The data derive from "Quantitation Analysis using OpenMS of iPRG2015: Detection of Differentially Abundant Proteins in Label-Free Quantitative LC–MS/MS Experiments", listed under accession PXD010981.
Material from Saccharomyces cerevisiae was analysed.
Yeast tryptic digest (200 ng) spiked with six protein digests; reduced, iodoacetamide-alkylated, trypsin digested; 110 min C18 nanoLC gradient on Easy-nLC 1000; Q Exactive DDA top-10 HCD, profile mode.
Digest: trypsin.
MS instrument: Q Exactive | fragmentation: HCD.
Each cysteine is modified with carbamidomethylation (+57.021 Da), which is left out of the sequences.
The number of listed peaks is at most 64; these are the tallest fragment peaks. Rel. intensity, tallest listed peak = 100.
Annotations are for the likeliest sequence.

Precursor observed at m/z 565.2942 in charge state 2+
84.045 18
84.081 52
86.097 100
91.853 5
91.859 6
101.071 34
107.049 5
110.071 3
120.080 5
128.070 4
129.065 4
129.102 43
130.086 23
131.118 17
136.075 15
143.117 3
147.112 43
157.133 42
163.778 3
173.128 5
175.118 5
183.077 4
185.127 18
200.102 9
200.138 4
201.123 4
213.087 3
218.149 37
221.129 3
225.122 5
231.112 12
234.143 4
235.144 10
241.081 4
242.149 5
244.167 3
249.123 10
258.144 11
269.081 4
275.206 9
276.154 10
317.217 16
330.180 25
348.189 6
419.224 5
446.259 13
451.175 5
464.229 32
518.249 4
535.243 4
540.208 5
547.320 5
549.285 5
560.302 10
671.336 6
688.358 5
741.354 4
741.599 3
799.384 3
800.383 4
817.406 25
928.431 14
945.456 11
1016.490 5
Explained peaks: {"imm E-H2O": 84.045, "imm K-NH3": 84.081, "imm L/I": 86.097, "imm Q": 101.071, "y1-H2O": 129.102, "y1-NH3": 130.086, "y1": 147.112, "a2": 157.133, "b2": 185.127, "int AQ": 200.102, "y2-H2O": 258.144, "y2": 276.154, "y4": 446.259, "y8-H2O++": 464.229, "y5": 560.302, "y6-NH3": 671.336, "y6": 688.358, "b7": 741.354, "y7-H2O": 799.384, "y7-NH3": 800.383, "y7": 817.406, "y8-NH3": 928.431, "y8": 945.456, "y9": 1016.490}
Possible identities: {"LAQEQNGIEK": "99%"}
Theoretical neutral mass: 1128.5775 Da
Precursor error: -3.2 ppm
Cleavages seen: 9 of 9
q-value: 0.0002
Source protein: Nucleolar pre-ribosomal-associated protein 1 (URB1, P34241)
Protein positions: 1723-1732